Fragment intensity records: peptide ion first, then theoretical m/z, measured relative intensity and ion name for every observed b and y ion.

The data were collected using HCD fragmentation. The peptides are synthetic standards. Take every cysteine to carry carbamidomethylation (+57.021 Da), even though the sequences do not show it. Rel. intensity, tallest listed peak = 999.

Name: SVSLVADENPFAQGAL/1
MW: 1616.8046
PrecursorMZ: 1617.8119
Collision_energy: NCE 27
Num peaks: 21
274.140 13 b3+
387.224 21 b4+
388.219 43 y4+
459.256 31 y5+
486.292 87 b5+
557.329 31 b6+
672.356 46 b7+
703.377 999 y7+
801.399 70 b8+
817.420 155 y8+
915.442 191 b9+
946.463 40 y9+
1012.495 34 b10+
1061.490 29 y10+
1132.527 73 y11+
1159.563 75 b11+
1230.600 170 b12+
1231.595 30 y12+
1358.659 196 b13+
1415.680 112 b14+
1486.717 99 b15+

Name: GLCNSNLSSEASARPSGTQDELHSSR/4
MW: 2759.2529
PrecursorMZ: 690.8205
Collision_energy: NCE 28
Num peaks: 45
171.113 147 b2+
175.119 28 y1+
243.625 74 y4++
262.151 24 y2+
300.167 49 y5++
331.143 219 b3+
349.183 77 y3+
364.688 21 y6++
422.201 29 y7++
445.186 22 b4+
486.231 154 y8++
486.242 154 y4+
532.218 34 b5+
536.755 16 y9++
543.264 46 y15+++
566.943 114 y16+++
599.326 88 y5+
609.958 104 y17+++
638.968 259 y18+++
646.261 54 b6+
657.308 85 y12++
667.979 621 y19+++
705.674 191 y20+++
728.369 88 y6+
735.358 50 y13++
743.688 85 y21+++
759.345 55 b7+
770.877 116 y14++
772.699 117 y22+++
804.700 29 b23+++
810.713 64 y23+++
814.393 313 y15++
843.396 71 y7+
846.377 24 b8+
849.911 430 y16++
864.056 88 y24+++
914.433 212 y17++
957.949 491 y18++
959.440 88 b19++
971.454 36 y8+
1001.465 999 y19++
1058.007 224 y20++
1115.028 83 y21++
1158.544 56 y22++
1313.608 34 y12+

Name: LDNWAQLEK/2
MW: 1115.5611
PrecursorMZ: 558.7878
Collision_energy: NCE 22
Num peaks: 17
147.113 255 y1+
229.118 628 b2+
276.155 182 y2+
343.161 290 b3+
389.239 196 y3+
444.732 376 y7++
502.246 107 y8++
517.298 251 y4+
529.241 163 b4+
588.335 867 y5+
600.278 53 b5+
728.336 44 b6+
774.414 460 y6+
841.420 40 b7+
888.457 999 y7+
970.463 114 b8+
1003.484 730 y8+

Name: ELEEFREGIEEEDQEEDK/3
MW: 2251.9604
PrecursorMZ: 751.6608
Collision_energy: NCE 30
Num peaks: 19
147.113 464 y1+
243.134 441 b2+
262.140 238 y2+
391.182 191 y3+
520.225 263 y4+
616.793 78 b10++
648.284 253 y5+
648.288 253 b5+
763.310 363 y6+
803.347 196 y13++
803.349 196 b13++
876.882 528 y14++
892.353 999 y7+
931.900 242 b15++
941.403 696 y15++
1005.924 719 y16++
1021.396 367 y8+
1150.438 200 y9+
1232.579 207 b10+

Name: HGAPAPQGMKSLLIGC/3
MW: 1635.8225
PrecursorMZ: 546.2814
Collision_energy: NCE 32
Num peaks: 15
179.048 825 y1+
195.088 200 b2+
236.070 999 y2+
266.125 277 b3+
349.154 86 y3+
358.677 25 b8++
434.215 560 b5+
531.761 84 b11++
588.303 92 b12++
644.845 61 b13++
659.326 151 b7+
716.347 77 b8+
847.388 234 b9+
975.483 36 b10+
978.511 27 y9+

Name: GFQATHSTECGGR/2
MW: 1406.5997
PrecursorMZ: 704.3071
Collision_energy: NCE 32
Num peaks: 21
175.119 61 y1+
205.097 191 b2+
333.156 386 b3+
404.193 132 b4+
449.193 192 y4+
452.191 298 y8++
502.714 220 y9++
505.241 74 b5+
538.233 221 y10++
578.235 129 y5+
602.262 220 y11++
642.299 72 b6+
675.796 53 y12++
679.283 283 y6+
729.331 50 b7+
766.315 903 y7+
903.374 999 y8+
959.422 43 b9+
1004.421 653 y9+
1075.458 662 y10+
1203.517 49 y11+

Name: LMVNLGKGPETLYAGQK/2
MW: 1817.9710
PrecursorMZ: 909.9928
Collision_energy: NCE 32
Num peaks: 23
147.113 87 y1+
245.132 625 b2+
332.193 340 y3+
344.200 69 b3+
403.230 361 y4+
458.243 382 b4+
566.293 354 y5+
571.327 105 b5+
596.322 72 y11++
624.833 91 y12++
679.377 78 y6+
681.375 52 y13++
738.396 299 y14++
756.444 53 b7+
787.930 230 y15++
813.465 97 b8+
853.451 100 y16++
1006.520 393 y9+
1063.542 999 y10+
1191.637 191 y11+
1248.658 656 y12+
1361.742 169 y13+
1475.785 102 y14+

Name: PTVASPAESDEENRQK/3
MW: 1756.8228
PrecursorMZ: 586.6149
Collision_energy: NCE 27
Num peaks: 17
147.113 77 y1+
199.108 314 b2+
298.176 93 b3+
337.683 30 y5++
369.213 48 b4+
456.245 28 b5+
503.233 58 y8++
603.273 46 y10++
651.800 473 y11++
695.316 467 y12++
730.834 719 y13++
780.368 999 y14++
803.401 61 y6+
806.366 28 b15++
830.892 639 y15++
1005.460 42 y8+
1302.592 36 y11+

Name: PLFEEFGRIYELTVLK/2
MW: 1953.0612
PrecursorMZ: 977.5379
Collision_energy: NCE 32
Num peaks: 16
147.113 640 y1+
211.144 413 b2+
260.197 822 y2+
358.213 155 b3+
359.265 345 y3+
460.313 173 y4+
691.343 999 b11++
747.885 625 b12++
798.409 359 b13++
976.489 204 b8+
1089.573 191 b9+
1252.636 324 b10+
1381.679 322 b11+
1494.763 178 b12+
1595.810 239 b13+
1694.879 376 b14+

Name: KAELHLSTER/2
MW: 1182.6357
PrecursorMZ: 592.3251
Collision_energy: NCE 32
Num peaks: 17
175.119 495 y1+
200.139 82 b2+
329.182 159 b3+
371.696 270 y6++
428.238 86 y7++
442.266 193 b4+
492.241 490 y4+
492.759 269 y8++
528.278 474 y9++
579.325 211 b5+
605.325 641 y5+
692.409 181 b6+
742.384 999 y6+
855.468 347 y7+
984.511 509 y8+
1009.531 79 b9+
1055.548 500 y9+

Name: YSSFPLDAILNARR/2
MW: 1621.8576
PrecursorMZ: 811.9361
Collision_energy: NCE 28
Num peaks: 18
175.119 255 y1+
251.103 68 b2+
338.135 78 b3+
402.257 18 y3+
407.256 805 y7++
464.770 47 y8++
485.203 77 b4+
516.300 40 y4+
569.838 460 y10++
629.384 49 y5+
643.372 143 y11++
686.888 180 y12++
730.404 21 y13++
810.367 439 b7+
813.505 999 y7+
928.532 57 y8+
1138.669 205 y10+
1448.753 111 b13+